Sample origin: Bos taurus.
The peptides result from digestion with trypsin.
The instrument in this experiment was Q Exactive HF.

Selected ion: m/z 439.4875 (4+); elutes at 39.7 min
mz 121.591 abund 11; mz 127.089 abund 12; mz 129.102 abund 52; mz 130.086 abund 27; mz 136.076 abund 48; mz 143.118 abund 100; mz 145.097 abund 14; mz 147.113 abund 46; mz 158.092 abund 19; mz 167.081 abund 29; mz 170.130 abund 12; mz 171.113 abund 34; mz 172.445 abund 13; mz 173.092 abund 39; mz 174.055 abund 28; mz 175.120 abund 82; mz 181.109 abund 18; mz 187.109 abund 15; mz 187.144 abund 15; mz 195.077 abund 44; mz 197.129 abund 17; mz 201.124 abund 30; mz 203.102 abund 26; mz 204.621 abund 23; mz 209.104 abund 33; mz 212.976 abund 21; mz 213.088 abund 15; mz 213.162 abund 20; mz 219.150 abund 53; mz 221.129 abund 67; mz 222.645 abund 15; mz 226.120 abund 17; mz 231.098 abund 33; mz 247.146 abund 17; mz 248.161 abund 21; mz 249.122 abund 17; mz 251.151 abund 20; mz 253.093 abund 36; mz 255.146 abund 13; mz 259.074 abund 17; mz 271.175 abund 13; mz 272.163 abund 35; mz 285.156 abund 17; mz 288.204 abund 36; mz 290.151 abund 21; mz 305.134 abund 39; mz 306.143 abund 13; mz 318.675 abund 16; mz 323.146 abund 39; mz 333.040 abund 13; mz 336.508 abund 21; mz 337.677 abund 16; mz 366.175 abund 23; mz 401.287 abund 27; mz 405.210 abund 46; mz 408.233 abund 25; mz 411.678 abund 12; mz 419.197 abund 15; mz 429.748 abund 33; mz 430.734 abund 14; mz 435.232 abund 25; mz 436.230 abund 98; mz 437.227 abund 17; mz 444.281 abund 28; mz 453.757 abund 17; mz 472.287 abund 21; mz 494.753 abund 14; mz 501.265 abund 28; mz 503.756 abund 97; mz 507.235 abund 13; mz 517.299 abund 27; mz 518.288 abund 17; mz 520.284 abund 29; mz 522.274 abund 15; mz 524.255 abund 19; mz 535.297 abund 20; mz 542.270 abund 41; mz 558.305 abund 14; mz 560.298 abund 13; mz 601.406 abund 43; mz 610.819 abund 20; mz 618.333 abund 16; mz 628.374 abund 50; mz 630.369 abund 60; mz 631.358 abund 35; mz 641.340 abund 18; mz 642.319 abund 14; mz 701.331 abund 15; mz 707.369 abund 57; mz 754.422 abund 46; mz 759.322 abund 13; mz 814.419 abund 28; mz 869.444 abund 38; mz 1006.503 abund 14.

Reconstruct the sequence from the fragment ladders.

Precursor (4+) at m/z 439.4875: neutral mass 1753.921 Da.

y series, C-terminal residue first, counted from water plus a proton (19.018):
y1 175.120: +156.102 = R
y3 405.210: +230.090 = a gap consistent with E + T, or M + V
y4 542.270: +137.060 = H
y5 641.340: +99.070 = V
y6 754.422: +113.082 = L/I
y7 869.444: +115.022 = D
y8 1006.503: +137.059 = H
End of the y ladder to MH+: 748.43 = a gap, not read here

b series, read from the N-terminus, beginning at a proton (1.007):
b2 209.104: +208.097 = a gap consistent with A + H
b3 323.146: +114.042 = N
b4 436.230: +113.084 = L/I
b5 535.297: +99.067 = V

From b 535.297, y 1006.503 and the neutral mass: 214.14 = a gap consistent with L/I + T

Sequence with mass gaps: (208.097 Da)NLV(214.14 Da)HDLVH(230.090 Da)R. Leu and Ile weigh the same, so both are written L.

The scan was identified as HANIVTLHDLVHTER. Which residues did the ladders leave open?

Gap 208.097 -> HA (208.096)
Gap 214.14 -> TL (214.132)
Gap 230.090 -> TE (230.090)
The peptide's calculated mass is 1753.922 Da.

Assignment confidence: 99%
Fragment matches:
- 158.092: y1-NH3
- 175.120: y1
- 181.109: a2
- 209.104: b2
- 305.134: b3-H2O
- 318.675: b6++
- 323.146: b3
- 366.175: int LHD
- 405.210: y3
- 408.233: a4
- 419.197: b4-NH3
- 435.232: y7++
- 436.230: b4
- 494.753: y8-H2O++
- 501.265: b9++
- 503.756: y8++
- 524.255: y4-H2O
- 535.297: b5
- 542.270: y4
- 560.298: y9++
- 610.819: y10++
- 618.333: b6-H2O
- 641.340: y5
- 754.422: y6
- 869.444: y7
- 1006.503: y8